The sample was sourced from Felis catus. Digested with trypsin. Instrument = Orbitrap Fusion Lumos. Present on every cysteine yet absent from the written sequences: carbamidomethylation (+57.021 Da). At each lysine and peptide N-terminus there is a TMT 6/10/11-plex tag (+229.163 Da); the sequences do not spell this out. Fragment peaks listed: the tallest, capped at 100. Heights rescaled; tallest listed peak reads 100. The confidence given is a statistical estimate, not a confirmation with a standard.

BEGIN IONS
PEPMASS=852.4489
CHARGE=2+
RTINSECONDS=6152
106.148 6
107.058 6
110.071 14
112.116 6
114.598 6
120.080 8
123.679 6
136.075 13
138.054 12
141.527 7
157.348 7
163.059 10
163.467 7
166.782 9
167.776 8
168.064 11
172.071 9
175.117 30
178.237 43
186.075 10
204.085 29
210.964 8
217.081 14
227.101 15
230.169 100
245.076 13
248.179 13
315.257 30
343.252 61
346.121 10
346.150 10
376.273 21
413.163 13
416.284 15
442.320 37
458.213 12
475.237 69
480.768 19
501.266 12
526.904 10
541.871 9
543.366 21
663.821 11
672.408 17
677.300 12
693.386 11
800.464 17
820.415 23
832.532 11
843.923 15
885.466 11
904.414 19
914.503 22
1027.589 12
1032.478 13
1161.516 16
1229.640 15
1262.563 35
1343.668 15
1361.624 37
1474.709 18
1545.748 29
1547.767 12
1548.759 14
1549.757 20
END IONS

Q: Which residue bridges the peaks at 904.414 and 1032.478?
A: They sit 128.064 apart, and that matches glutamine (Q) (residue mass 128.059).

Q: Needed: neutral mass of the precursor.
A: By the relation M = (m/z − 1.00728) × 2, M is 1702.883 Da.

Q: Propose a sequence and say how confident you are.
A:
#1 LVTEQNLSDNWR [0.99]

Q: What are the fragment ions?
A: {"intact tag": 230.17, "y3": 475.24, "b1": 343.25, "y11": 1361.62, "b2": 442.32, "y10": 1262.56, "y1": 175.12, "a1": 315.26, "b6": 914.50, "b3": 543.37, "y7": 904.41, "b5": 800.46, "b4": 672.41, "y9": 1161.52, "b9": 1229.64, "prec-NH3++": 843.92, "y8": 1032.48, "y5": 677.30, "y3-NH3": 458.21, "b7": 1027.59}

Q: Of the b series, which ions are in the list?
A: b1, b2, b3, b4, b5, b6, b7 and b9.

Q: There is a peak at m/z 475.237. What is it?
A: For m/z 475.237, the assignment is y3: the last 3 residues (NWR), charge 1+.

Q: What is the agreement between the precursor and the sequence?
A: By calculation the m/z is 852.4493, which means an error of -0.5 ppm.

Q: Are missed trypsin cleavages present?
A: Zero missed sites.